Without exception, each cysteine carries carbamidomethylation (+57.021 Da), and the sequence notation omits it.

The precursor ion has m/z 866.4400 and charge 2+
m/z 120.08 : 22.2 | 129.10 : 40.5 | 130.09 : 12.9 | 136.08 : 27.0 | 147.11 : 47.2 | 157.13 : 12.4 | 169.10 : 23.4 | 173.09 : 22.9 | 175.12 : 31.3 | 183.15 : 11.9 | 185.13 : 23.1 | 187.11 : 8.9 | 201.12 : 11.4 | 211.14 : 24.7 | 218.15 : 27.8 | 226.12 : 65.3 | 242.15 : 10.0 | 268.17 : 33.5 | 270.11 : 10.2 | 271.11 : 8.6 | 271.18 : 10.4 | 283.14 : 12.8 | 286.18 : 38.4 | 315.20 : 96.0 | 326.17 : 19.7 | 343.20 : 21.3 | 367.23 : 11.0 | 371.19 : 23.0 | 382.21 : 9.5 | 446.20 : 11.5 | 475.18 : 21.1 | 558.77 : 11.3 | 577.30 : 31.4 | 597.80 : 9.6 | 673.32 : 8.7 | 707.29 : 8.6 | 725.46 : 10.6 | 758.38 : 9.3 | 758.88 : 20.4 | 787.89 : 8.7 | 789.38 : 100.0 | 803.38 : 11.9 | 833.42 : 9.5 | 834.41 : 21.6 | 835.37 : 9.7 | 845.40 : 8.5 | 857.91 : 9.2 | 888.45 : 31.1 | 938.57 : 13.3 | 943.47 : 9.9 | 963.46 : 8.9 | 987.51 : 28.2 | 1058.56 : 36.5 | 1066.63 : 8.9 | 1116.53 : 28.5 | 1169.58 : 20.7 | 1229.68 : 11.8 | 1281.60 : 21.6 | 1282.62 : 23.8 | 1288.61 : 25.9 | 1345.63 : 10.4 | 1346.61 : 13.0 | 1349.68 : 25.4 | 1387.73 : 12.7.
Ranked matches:
#1 VGPQYQAVVPDFDPAK with an M+1 precursor: strong
Modified residues: none
Molecular formula: C80H119N19O24
Monoisotopic mass: 1729.8675 Da
Cleavages seen: 10 of 15
Protein match: REST corepressor 1 (RCOR1, Q9UKL0)
Residues: 107-122
Organism: Homo sapiens
Stretches of unproven order: V1-G2, P3-Q4, Y5-Q6, P10-D11, F12-D13
Peak annotations: 789.38 [y7+] | 315.20 [y3+] | 226.12 [int(PQ)] | 147.11 [y1+] | 129.10 [a2+] | 1058.56 [y10+] | 577.30 [y5+] | 888.45 [y8+] | 987.51 [y9+] | 218.15 [y2+] | 136.08 [imm(Y)] | 1349.68 [y12+] | 169.10 [int(PA)] | 120.08 [imm(F)] | 475.18 [int(PDFD)] | 1169.58 [y11-NH3+] | 130.09 [y1-NH3+] | 283.14 [int(GPQ)] | 446.20 [int(GPQY)] | 201.12 [y2-NH3+] | 367.23 [int(AVVP)] | 382.21 [b4+] | 673.32 [b6+] | 787.89 [y14++]

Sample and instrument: The sample originates from Homo sapiens. This study profiles the proteome of human erythropoiesis using erythroid cells cultured from umbilical cord blood, following protein expression across successive stages of erythroid differentiation with label-free quantification. This dataset is one of four experiments. Each culture day was fractionated into four SCX fractions and injected on a Q Exactive, some fractions more than once. Sample conditions: material: erythroid cells differentiated from umbilical cord blood; fraction: SCX fraction 4; method: label-free, Q Exactive. Proteins were cut into peptides with trypsin. Spectra were acquired by HCD fragmentation.